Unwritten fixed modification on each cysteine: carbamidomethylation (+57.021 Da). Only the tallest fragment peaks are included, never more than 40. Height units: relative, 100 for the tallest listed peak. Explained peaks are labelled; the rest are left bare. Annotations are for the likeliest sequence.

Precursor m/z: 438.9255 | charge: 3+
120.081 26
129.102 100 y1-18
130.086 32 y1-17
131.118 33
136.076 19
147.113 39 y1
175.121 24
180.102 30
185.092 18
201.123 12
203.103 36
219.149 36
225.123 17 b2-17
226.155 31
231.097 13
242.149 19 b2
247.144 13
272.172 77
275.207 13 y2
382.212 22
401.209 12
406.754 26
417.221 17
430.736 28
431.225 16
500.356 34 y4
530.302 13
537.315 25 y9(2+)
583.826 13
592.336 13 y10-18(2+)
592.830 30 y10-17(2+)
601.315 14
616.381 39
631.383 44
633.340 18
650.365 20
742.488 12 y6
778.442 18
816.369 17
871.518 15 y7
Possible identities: {"LQTTEELPKKK": "very strong"}
Modified residues: none
Formula: C58H103N15O19
Share of listed intensity explained: 34%
Bond coverage: 6 of 10
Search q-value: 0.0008
Precursor neutral mass: 1313.755 Da
Residues the ladder does not order: L1-Q2, E6-L7, P8-K9

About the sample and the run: Protease for the digest: trypsin. Note that fragmentation was by HCD.